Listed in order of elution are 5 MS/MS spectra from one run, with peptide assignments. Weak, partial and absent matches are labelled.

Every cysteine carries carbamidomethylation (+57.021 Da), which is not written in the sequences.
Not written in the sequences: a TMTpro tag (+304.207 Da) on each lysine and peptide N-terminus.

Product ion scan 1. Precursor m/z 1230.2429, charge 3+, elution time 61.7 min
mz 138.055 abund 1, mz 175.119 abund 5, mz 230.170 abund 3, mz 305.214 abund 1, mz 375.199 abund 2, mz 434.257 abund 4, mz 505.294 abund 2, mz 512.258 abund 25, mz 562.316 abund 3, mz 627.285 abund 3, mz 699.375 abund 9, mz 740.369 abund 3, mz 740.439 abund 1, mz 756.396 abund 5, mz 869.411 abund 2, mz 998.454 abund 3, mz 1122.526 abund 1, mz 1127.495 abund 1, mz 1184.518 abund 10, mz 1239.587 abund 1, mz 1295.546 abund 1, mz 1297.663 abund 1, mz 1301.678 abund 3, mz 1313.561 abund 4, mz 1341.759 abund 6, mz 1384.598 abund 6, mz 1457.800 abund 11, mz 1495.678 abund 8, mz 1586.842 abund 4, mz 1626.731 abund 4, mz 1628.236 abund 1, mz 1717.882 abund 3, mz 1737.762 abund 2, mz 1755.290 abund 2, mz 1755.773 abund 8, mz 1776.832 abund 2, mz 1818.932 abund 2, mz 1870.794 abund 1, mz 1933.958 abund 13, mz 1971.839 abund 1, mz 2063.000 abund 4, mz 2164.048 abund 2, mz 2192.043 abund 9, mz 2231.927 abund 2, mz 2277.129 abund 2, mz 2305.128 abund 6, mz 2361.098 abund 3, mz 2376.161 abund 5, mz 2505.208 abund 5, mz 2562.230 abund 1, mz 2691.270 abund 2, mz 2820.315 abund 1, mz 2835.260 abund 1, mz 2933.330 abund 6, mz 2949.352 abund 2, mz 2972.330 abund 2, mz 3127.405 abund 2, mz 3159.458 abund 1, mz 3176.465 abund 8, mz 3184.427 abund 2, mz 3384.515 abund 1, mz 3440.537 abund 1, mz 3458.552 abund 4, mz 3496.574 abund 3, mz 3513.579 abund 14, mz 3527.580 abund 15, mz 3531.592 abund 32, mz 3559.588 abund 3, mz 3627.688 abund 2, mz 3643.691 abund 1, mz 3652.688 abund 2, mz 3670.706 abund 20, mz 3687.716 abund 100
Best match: EAGHGPGKDEMTDEELAEGEEEIDHAER 0.99
Mods: only the fixed ones; Chemical formula: C140[13C]14H240N38[15N]4O60S; Neutral mass: 3687.707 Da
What each peak is: y4+ = 512.258, b13+ = 1933.958, b9+ = 1457.800, y10+ = 1184.518, b15+ = 2192.043, b4+ = 699.375, y24++ = 1495.678, y15+ = 1755.773, y12+ = 1384.598, b16+ = 2305.128, y23+ = 2933.330, b18+ = 2505.208, b17+ = 2376.161, b5+ = 756.396, y1+ = 175.119, b1+ = 434.257, y11+ = 1313.561, y14+ = 1626.731, b10+ = 1586.842, b14+ = 2063.000, y8+ = 998.454, b11+ = 1717.882, y6+ = 740.369, b3+ = 562.316, y5+ = 627.285, b27-H2O+ = 3496.574, b2+ = 505.294, y24-H2O+ = 2972.330, a15+ = 2164.048, b22+ = 2949.352, y7+ = 869.411, b12+ = 1818.932, b20+ = 2691.270, y26+ = 3184.427, y25+ = 3127.405, y19+ = 2231.927, y3+ = 375.199, a16+ = 2277.129, y15-H2O+ = 1737.762, b24-H2O+ = 3159.458, cleaved tag = 305.214, y27++ = 1628.236, y17+ = 1971.839, y9+ = 1127.495, y11-H2O+ = 1295.546, b21+ = 2820.315, y16+ = 1870.794, b19+ = 2562.230

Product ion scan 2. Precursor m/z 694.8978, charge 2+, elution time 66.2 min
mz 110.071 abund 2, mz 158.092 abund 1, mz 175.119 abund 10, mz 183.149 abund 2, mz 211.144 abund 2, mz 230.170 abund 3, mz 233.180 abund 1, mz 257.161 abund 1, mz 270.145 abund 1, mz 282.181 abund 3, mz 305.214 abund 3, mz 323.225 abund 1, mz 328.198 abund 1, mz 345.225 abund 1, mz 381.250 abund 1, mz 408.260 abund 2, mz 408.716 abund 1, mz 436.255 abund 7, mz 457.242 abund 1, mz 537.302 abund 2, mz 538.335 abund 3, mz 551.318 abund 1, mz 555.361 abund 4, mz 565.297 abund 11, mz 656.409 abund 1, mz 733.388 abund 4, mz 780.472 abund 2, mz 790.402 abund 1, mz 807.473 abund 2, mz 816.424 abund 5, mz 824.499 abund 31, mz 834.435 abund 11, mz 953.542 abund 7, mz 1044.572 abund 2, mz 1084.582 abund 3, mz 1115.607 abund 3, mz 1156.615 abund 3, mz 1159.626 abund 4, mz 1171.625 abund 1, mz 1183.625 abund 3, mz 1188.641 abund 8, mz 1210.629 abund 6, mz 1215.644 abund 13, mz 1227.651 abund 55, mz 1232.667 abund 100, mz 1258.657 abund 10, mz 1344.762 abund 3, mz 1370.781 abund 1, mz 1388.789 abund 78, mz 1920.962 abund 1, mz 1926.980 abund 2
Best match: MEPATPLAVR 0.99
Mods: only the fixed ones; Chemical formula: C55[13C]7H106N14[15N]2O17S; Neutral mass: 1387.781 Da
What each peak is: precursor+ = 1388.789, y8+ = 824.499, b2+ = 565.297, b5+ = 834.435, y1+ = 175.119, b1+ = 436.255, y9+ = 953.542, b5-H2O+ = 816.424, y5+ = 555.361, b4+ = 733.388, y5-NH3+ = 538.335, int PLA = 282.181, b8+ = 1115.607, cleaved tag = 305.214, a1+ = 408.260, a2+ = 537.302, b7+ = 1044.572, y8-NH3+ = 807.473, y6+ = 656.409, y1-NH3+ = 158.092, y3-NH3+ = 328.198, int PLAV = 381.250, int PATPLA = 551.318, y3+ = 345.225, int PAT = 270.145, y2-NH3+ = 257.161

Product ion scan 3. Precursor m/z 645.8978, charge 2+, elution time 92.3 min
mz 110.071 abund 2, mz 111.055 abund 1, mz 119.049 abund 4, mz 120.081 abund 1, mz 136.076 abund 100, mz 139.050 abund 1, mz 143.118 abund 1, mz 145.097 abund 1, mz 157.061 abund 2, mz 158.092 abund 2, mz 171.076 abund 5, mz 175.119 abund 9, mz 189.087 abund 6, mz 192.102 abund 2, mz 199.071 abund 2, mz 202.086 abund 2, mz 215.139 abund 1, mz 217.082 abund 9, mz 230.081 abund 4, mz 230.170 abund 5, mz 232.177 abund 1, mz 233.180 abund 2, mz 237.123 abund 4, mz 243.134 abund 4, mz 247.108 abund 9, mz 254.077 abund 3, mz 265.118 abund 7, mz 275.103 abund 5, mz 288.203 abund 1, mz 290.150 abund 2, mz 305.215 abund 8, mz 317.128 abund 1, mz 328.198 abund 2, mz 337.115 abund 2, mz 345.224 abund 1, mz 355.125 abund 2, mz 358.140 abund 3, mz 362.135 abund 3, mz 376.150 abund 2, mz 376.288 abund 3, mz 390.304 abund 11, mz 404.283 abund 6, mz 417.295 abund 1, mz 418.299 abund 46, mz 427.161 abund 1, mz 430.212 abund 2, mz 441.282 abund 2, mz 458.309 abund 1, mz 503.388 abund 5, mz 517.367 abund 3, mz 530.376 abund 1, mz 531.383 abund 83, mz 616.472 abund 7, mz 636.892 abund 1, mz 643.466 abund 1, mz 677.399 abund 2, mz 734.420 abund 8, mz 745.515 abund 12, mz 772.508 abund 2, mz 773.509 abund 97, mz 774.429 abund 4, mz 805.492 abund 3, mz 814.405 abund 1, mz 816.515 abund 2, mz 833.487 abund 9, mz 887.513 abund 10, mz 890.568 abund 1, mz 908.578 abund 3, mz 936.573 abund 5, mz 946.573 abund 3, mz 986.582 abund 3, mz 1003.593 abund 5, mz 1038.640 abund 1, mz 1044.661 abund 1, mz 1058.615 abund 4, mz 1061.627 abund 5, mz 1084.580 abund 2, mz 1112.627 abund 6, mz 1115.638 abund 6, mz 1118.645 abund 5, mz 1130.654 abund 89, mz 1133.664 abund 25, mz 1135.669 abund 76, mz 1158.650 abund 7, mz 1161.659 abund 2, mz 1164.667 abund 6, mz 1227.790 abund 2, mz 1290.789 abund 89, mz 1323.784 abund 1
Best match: VLCGVLGLR 0.70; VLCGVIGLR 0.15
Neutral mass: 1289.781 Da
What each peak is (best match): precursor+ = 1290.789, y8+ = 887.513, b5+ = 833.487, y1+ = 175.119, b4+ = 734.420, cleaved tag = 305.215, b1+ = 404.283, b7+ = 1003.593, y7+ = 774.429, b6+ = 946.573, a1+ = 376.288, a5+ = 805.492, b2+ = 517.367, y3-NH3+ = 328.198, y1-NH3+ = 158.092, y4-NH3+ = 441.282, b3+ = 677.399, y4+ = 458.309, y3+ = 345.224, y2+ = 288.203, precursor-H2O++ = 636.892

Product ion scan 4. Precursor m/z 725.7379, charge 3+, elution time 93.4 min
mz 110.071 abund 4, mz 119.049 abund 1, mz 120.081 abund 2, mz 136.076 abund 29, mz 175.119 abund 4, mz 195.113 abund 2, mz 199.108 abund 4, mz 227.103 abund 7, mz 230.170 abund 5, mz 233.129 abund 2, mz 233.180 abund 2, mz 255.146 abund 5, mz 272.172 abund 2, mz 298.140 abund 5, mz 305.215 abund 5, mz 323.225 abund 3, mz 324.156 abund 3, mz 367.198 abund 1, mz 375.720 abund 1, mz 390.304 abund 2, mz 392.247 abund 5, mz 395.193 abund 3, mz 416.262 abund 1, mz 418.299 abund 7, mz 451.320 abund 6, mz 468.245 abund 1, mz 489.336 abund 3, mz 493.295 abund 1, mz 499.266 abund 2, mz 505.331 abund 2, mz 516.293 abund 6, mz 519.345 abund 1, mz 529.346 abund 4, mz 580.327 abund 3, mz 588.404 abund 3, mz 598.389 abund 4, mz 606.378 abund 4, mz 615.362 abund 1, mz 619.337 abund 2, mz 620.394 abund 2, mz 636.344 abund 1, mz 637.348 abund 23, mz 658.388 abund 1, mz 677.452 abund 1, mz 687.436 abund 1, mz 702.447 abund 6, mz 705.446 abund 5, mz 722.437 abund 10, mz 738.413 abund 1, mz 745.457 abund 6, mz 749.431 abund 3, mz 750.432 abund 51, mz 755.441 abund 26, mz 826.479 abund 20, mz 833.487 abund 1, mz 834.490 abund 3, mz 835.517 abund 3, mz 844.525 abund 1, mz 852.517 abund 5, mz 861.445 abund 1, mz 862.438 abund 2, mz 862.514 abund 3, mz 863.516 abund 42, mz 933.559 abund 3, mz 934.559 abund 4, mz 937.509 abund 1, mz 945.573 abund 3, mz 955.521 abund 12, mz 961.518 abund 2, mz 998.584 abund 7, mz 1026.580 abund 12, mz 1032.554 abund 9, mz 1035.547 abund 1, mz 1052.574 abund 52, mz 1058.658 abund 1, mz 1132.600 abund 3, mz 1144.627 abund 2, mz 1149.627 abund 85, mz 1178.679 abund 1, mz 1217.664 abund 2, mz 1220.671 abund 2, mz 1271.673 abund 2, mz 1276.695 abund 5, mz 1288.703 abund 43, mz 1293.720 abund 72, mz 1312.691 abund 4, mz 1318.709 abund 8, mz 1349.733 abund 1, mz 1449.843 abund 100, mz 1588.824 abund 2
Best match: STSGLLYPPEAPELQIR 0.99
Mods: only the fixed ones; Chemical formula: C92[13C]7H160N22[15N]2O30; Neutral mass: 2174.192 Da
What each peak is: y10+ = 1149.627, y9+ = 1052.574, b5+ = 750.432, b6+ = 863.516, imm Y = 136.076, y6+ = 755.441, b4+ = 637.348, y7+ = 826.479, y8+ = 955.521, b7+ = 1026.580, a5+ = 722.437, int PE = 227.103, a7+ = 998.584, cleaved tag = 305.215, b1+ = 392.247, int PEA = 298.140, y4+ = 529.346, y1+ = 175.119, y11+ = 1312.691, int PE-CO = 199.108, int PPE = 324.156, int PPEA = 395.193, a6+ = 835.517, y10-NH3+ = 1132.600, b3+ = 580.327, b4-H2O+ = 619.337, int PP = 195.113, y5+ = 658.388, y6-NH3+ = 738.413, b2+ = 493.295, y3+ = 416.262, b10+ = 1349.733, int PELQ = 468.245, y8-H2O+ = 937.509, y9-NH3+ = 1035.547
Another precursor seems to contribute: SITVFFK (2+, m/z 725.45): y1+ = 451.320, b2+ = 505.331, y2+ = 598.389, b3+ = 606.378, b4+ = 705.446, y3+ = 745.457, y4+ = 844.525, b5+ = 852.517, y5+ = 945.573, y6+ = 1058.658

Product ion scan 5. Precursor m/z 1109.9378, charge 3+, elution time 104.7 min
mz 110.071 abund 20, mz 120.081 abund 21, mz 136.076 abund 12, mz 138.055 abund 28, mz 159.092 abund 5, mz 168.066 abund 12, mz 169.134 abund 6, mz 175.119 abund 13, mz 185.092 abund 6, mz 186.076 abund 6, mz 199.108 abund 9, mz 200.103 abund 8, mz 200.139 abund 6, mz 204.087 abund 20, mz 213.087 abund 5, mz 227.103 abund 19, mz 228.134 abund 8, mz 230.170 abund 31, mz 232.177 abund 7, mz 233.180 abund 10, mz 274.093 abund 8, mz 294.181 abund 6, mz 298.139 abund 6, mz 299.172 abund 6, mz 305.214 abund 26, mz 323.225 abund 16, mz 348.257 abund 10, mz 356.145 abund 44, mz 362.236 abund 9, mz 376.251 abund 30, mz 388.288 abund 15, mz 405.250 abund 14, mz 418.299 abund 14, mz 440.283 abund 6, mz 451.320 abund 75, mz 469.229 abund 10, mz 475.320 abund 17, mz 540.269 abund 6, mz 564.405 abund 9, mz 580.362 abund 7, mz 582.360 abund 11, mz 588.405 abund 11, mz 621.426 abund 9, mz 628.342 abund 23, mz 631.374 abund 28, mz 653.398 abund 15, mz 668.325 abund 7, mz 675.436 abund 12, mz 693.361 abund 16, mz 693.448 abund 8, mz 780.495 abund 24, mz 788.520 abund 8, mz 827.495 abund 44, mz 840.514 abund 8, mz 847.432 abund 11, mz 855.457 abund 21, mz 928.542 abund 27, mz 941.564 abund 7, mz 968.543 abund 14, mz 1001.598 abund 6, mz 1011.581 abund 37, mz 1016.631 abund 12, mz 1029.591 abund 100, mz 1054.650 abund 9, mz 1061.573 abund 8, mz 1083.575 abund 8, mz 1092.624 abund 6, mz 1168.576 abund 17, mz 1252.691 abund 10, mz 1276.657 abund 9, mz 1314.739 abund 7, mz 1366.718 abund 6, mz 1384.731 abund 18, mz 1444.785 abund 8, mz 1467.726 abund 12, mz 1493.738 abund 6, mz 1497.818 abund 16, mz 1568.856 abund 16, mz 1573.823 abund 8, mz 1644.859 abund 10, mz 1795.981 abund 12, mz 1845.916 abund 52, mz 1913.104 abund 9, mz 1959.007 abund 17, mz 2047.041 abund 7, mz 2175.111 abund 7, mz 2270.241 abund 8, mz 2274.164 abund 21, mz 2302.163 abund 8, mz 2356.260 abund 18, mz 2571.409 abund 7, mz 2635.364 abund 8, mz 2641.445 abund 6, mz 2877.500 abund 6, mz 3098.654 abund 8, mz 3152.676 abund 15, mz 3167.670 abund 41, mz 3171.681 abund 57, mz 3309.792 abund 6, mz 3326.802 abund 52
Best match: GIISILDEECLRPGEATDLTFLEK 0.99
Mods: only the fixed ones; Chemical formula: C135[13C]14H245N31[15N]4O47S; Neutral mass: 3326.792 Da
What each peak is: y1+ = 451.320, cleaved tag = 305.214, imm F = 120.081, b18+ = 2274.164, b2+ = 475.320, b7+ = 1016.631, b4+ = 675.436, b3+ = 588.405, y6+ = 1054.650, b1+ = 362.236, b5+ = 788.520, b21+ = 2635.364, y4+ = 840.514, y3+ = 693.448, y2+ = 580.362, y5+ = 941.564, b23+ = 2877.500

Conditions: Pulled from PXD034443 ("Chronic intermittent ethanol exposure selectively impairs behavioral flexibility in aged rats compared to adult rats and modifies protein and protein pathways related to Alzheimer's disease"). The sample was taken from Rattus norvegicus. Sample conditions: material: hippocampus; time: young adult (8 weeks old at start); tmt mix: ethanol gavage and water gavage rats; fraction: 1. Protease: trypsin. Spectra from Q Exactive HF.